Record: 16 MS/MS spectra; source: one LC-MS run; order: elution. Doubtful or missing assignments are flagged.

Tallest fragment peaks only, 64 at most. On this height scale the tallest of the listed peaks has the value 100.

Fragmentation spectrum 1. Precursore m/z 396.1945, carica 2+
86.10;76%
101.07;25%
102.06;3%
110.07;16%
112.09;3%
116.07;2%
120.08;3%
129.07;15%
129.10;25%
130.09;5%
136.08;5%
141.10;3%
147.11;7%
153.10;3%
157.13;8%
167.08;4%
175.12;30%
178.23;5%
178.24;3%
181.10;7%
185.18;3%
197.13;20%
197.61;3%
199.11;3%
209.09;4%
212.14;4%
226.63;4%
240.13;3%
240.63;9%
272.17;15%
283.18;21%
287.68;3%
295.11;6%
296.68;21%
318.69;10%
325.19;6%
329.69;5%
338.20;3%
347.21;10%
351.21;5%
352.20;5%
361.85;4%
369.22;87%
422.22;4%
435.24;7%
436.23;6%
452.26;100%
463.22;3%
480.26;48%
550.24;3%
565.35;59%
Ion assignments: y1 = 175.12, y2 = 272.17, y3 = 369.22, y4 = 550.24, b2 = 129.07, y3-NH3 = 352.20, y4-H3PO4 = 452.26, y4-H3PO4(2+) = 226.63, y5-H3PO4 = 565.35, y5-H3PO4(2+) = 283.18, y6-H3PO4(2+) = 318.69, b4-H3PO4 = 325.19, a2 = 101.07, p-H3PO4(2+) = 347.21, internal IT[Phospho] = 295.11, L/I immonium = 86.10, R-NH3 immonium = 112.09
Suggested sequence: GAIT[Phospho]PPR
Probability correct: 0.95
PTMs: phosphorylation on T4 | Elemental formula: C31H55N10O12P | Monoisotopic mass: 790.3739 Da

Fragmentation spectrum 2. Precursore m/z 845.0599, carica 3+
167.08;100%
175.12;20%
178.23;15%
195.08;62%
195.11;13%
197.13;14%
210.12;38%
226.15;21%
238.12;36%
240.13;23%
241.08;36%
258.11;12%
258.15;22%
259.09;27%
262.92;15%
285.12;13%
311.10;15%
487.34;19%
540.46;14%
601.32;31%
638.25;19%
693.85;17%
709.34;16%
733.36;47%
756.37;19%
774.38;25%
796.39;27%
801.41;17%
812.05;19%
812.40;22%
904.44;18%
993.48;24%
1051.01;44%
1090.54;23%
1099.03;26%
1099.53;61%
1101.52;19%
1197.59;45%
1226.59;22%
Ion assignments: none
Suggested sequence: no confident match

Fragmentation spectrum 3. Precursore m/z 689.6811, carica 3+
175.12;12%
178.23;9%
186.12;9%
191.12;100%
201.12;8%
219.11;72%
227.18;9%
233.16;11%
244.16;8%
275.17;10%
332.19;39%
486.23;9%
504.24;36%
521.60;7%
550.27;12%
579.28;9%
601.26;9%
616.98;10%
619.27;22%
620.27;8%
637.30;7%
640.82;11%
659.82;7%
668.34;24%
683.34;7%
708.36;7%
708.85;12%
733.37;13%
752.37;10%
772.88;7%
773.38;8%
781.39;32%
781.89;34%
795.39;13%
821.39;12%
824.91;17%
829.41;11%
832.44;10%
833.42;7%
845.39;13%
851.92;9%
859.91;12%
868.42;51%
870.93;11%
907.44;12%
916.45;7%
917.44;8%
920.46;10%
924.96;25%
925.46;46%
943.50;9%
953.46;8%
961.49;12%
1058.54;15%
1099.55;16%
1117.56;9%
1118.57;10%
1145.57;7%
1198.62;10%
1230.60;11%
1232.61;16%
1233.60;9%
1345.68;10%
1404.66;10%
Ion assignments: none
Suggested sequence: unknown

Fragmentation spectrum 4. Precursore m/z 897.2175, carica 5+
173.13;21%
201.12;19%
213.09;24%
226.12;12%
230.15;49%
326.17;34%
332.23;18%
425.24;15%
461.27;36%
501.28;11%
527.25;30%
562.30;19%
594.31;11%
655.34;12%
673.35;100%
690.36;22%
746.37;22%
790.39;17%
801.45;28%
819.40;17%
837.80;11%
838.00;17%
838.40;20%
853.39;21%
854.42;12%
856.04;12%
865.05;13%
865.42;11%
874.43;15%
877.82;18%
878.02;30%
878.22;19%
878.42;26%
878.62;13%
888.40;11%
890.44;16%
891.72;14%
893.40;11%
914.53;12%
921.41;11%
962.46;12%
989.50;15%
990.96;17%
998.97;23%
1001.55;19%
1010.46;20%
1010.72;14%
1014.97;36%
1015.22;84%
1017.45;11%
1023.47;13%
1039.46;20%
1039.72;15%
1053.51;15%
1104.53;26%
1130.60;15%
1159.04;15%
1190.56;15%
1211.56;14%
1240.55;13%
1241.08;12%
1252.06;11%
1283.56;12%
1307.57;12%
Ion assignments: y3 = 332.23, y4 = 461.27, y6 = 673.35, y7 = 801.45, y8 = 914.53, y9 = 1001.55, y9(2+) = 501.28, y10 = 1130.60, y15(2+) = 854.42, y26(3+) = 1017.45, b2 = 201.12, y6-H2O = 655.34, y21-NH3(2+) = 1159.04, y22-NH3(2+) = 1240.55, a2 = 173.13, internal PDL = 326.17, internal PDLV = 425.24, internal PDEGK = 527.25, internal PDLVH = 562.30, internal PDLVHQ = 690.36
Suggested sequence: VTKPDLVHQEAVDKEES[Phospho]YESSGEHESLTM[Oxidation]ESLKPDEGKK
Probability correct: 0.25
Could also be: VTKPDLVHQEAVDKEESYES[Phospho]SGEHESLTM[Oxidation]ESLKPDEGKK (0.20); VTKPDLVHQEAVDKEESYESS[Phospho]GEHESLTM[Oxidation]ESLKPDEGKK (0.20); VTKPDLVHQEAVDKEESY[Phospho]ESSGEHESLTM[Oxidation]ESLKPDEGKK (0.10); another sequence or form (0.25)
These differ only in where the modification sits.

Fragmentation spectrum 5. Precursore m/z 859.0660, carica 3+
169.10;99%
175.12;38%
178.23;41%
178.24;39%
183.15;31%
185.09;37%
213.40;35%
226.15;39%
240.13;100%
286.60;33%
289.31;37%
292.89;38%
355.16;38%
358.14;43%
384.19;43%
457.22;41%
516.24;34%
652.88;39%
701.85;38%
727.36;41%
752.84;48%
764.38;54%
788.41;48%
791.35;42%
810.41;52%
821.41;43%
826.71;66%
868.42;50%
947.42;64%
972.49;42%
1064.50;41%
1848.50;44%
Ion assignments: none
Suggested sequence: no reliable match

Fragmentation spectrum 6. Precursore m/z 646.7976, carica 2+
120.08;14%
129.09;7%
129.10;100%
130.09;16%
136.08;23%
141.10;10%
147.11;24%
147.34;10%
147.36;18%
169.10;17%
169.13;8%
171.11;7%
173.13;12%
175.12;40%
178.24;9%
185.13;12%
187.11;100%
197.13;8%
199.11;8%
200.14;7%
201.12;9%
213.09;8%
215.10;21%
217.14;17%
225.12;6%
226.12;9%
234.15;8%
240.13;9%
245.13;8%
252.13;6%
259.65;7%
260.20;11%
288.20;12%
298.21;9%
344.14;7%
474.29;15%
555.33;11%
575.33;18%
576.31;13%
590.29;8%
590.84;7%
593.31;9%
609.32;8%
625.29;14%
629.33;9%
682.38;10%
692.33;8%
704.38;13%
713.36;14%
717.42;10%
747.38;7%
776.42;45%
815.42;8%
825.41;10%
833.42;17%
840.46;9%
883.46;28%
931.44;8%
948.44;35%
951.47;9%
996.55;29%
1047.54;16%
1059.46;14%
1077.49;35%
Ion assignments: none
Suggested sequence: none found
A peptide near this m/z would explain some peaks: DVEDEETWIR/2 at m/z 646.30, with y1 = 175.12, b2 = 215.10, y2 = 288.20, y3 = 474.29, y4 = 575.33, y5 = 704.38, y6 = 833.42, y7 = 948.44, y8 = 1077.49

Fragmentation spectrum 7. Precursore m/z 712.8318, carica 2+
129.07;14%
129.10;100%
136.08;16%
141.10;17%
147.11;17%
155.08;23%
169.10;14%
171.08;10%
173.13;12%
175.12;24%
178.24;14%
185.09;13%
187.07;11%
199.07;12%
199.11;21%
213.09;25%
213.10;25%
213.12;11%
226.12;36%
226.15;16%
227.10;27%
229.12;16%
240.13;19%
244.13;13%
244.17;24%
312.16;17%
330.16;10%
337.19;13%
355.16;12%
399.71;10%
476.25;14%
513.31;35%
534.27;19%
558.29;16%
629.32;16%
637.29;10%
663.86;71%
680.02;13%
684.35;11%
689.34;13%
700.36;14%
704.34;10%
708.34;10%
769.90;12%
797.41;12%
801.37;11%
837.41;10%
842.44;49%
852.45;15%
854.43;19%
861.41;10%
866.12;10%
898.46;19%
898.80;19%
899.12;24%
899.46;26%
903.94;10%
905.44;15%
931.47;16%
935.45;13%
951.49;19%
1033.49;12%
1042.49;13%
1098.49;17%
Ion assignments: none
Suggested sequence: none found

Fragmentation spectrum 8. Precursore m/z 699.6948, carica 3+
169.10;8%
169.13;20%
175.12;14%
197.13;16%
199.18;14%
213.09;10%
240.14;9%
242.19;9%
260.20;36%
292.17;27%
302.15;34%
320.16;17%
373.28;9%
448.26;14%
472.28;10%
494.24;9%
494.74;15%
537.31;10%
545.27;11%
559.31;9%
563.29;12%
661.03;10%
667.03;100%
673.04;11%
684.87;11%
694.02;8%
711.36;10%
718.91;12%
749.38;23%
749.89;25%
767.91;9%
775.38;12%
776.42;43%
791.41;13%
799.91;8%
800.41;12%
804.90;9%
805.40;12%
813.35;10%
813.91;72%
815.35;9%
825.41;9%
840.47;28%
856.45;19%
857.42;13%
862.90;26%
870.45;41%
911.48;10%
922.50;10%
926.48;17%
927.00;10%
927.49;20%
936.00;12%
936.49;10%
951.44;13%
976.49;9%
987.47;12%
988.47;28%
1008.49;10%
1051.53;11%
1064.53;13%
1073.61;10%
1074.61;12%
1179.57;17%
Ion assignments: y1 = 175.12, y10 = 976.49, y15(2+) = 804.90, b8 = 1008.49, p-NH3(3+) = 694.02, y15(2+)+i = 805.40
Suggested sequence: FVKNNQYNISVVATDTAGR
Probability correct: 0.30
Could also be: LQSIGTENTEENRRFFR (0.15); another sequence or form (0.55)
The evidence is split between these peptides.

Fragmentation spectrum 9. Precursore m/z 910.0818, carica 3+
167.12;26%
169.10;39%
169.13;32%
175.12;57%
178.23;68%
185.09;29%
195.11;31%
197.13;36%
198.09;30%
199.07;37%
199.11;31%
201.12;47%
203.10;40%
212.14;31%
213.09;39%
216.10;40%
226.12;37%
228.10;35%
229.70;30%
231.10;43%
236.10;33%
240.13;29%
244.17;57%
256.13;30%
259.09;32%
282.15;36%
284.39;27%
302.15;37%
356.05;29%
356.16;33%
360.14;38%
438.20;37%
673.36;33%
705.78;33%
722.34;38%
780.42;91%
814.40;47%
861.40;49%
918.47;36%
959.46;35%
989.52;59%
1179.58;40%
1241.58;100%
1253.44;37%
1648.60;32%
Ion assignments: none
Suggested sequence: not identified

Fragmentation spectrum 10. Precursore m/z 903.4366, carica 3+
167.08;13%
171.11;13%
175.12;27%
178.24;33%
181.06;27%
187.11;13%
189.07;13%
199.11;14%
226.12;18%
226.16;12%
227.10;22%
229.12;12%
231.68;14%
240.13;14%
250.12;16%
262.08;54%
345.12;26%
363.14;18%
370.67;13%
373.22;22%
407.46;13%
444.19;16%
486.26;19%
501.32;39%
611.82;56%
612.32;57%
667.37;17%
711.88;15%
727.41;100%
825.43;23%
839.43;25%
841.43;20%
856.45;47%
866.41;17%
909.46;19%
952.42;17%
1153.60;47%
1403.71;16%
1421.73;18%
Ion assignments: y1 = 175.12, y3 = 373.22, y4 = 501.32, y6 = 727.41, y7 = 856.45, y10 = 1153.60, b2 = 262.08, b3 = 363.14, y7-NH3 = 839.43, y11-H3PO4(2+) = 611.82, b3-H2O = 345.12, b4-H2O = 444.19, internal PT-CO = 171.11, internal PT = 199.11, internal KP = 226.16, internal EP = 227.10, internal VE = 229.12, y11-H3PO4(2+)+i = 612.32
Suggested sequence: NM[Oxidation]TVEQLLTGSPTS[Phospho]PTVEPEKPTR
Probability correct: 0.70
Could also be: NM[Oxidation]TVEQLLTGS[Phospho]PTSPTVEPEKPTR (0.15); another sequence or form (0.15)
These differ only in where the modification sits.

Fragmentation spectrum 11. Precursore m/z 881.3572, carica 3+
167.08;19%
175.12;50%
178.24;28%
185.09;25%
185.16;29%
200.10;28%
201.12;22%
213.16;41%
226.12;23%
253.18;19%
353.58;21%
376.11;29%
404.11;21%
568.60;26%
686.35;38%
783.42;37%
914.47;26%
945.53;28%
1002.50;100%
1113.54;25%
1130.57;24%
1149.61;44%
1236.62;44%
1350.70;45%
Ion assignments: none
Suggested sequence: unknown

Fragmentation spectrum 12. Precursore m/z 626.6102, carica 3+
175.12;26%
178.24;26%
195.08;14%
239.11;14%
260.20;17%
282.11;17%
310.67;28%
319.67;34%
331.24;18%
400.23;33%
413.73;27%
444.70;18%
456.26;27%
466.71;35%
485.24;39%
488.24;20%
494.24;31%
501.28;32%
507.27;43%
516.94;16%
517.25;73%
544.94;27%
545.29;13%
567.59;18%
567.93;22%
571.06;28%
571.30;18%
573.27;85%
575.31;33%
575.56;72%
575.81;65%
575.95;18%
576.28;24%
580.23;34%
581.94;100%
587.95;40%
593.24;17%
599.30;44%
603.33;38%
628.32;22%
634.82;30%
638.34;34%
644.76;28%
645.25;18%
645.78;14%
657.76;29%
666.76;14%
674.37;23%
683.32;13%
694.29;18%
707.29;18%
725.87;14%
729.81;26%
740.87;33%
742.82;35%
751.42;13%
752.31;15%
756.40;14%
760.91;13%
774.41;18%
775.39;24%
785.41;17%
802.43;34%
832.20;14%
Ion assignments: none
Suggested sequence: no peptide assigned

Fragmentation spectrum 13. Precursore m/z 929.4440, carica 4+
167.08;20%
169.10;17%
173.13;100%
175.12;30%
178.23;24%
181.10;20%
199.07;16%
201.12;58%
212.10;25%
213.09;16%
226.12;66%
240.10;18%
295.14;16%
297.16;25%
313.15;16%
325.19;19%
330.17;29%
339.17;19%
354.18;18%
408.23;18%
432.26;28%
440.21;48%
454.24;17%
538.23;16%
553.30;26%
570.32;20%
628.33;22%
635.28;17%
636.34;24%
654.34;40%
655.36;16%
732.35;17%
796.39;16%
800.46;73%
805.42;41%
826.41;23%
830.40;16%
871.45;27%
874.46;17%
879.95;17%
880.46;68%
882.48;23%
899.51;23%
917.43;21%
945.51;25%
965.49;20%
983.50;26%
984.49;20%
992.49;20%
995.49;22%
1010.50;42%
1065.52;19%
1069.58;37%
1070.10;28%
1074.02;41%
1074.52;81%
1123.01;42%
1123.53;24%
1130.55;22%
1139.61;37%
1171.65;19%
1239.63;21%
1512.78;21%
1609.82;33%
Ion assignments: y3 = 432.26, y7 = 800.46, y10 = 1171.65, y14 = 1609.82, y14(2+) = 805.42, y20(2+) = 1123.01, b2 = 201.12, b3 = 330.17, b7 = 654.34, b10 = 983.50, y20-H3PO4(2+) = 1074.02, y21-H3PO4(2+) = 1130.55, b7-H2O = 636.34, b10-H2O = 965.49, a2 = 173.13, internal PGG = 212.10, internal PQA = 297.16, internal PGGI = 325.19, internal PQAG = 354.18, internal PGGID = 440.21, internal PGGIDI = 553.30, y20-H3PO4(2+)+i = 1074.52
Suggested sequence: SIEPGGIDITLSSSLPQAGDS[Phospho]PPEDNKEPGTLWVK
Probability correct: 0.90
PTMs: phosphorylation on S21 | Elemental formula: C159H253N40O60P | Monoisotopic mass: 3713.7713 Da

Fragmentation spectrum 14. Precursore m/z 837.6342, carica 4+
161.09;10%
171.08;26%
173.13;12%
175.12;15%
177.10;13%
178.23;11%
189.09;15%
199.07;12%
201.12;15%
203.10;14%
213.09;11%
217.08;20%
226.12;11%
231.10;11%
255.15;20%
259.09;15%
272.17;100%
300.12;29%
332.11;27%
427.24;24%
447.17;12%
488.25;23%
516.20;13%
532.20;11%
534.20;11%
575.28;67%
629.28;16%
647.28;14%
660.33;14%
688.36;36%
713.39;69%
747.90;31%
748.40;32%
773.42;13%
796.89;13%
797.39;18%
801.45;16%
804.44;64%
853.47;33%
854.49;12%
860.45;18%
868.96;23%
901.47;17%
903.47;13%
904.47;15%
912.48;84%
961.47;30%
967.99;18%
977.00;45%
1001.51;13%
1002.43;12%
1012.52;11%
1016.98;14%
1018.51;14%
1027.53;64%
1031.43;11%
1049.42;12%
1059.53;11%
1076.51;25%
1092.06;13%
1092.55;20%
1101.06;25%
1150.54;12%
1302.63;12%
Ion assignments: y1 = 175.12, y2 = 272.17, y4 = 488.25, y5 = 575.28, y6 = 688.36, y7 = 801.45, y9 = 1059.53, y12(2+) = 713.39, y13(2+) = 796.89, y16(2+) = 961.47, y18(2+) = 1076.51, b2 = 189.09, b4 = 447.17, b5 = 534.20, b6 = 647.28, b10 = 1049.42, y2-NH3 = 255.15, y8-H2O = 912.48, y13-H3PO4(2+) = 747.90, y14-H3PO4(2+) = 804.44, y15-H3PO4(2+) = 868.96, y17-H3PO4(2+) = 977.00, y17-H2O(2+) = 1016.98, y18-H3PO4(2+) = 1027.53, y19-H3PO4(2+) = 1101.06, b2-H2O = 171.08, b3-H2O = 300.12, b5-H2O = 516.20, b6-H2O = 629.28, a2 = 161.09, internal SL-CO = 173.13, internal ES-H2O = 199.07, internal SL = 201.12, internal ES = 217.08, internal EE = 259.09, internal SED = 332.11, y13-H3PO4(2+)+i = 748.40, y13(2+)+i = 797.39
Suggested sequence: STEESLSEDAFTESELS[Phospho]PIREELLSSEPR
Probability correct: 0.99
PTMs: phosphorylation on S17 | Elemental formula: C137H220N35O60P | Monoisotopic mass: 3346.4977 Da

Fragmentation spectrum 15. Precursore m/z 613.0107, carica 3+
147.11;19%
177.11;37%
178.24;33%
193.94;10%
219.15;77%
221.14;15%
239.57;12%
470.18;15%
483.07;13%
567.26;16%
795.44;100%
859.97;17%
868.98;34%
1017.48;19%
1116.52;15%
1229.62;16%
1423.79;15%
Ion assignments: none
Suggested sequence: no peptide assigned

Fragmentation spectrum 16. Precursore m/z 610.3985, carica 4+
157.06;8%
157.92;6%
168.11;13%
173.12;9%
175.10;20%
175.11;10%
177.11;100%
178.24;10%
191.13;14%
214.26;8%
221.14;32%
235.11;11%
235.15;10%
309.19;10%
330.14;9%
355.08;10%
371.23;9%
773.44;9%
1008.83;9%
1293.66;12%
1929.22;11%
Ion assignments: none
Suggested sequence: unassigned

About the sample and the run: The specimen is from Mus musculus. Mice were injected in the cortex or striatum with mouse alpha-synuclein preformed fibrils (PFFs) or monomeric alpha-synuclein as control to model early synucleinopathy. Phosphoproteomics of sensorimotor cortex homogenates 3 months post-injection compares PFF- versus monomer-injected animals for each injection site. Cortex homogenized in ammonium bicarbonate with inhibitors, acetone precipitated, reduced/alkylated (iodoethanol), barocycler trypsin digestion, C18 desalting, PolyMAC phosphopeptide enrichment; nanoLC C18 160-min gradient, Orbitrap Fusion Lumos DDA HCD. Sample conditions: strain: C57; material: sensorimotor cortex homogenate; treatment: alpha-synuclein preformed fibrils; time: 3 months post-injection; extract: phosphopeptide enrichment (PolyMAC). The protein sample was treated with trypsin for digestion. Mass spectrometer: Orbitrap Fusion Lumos. Fragmentation method: HCD.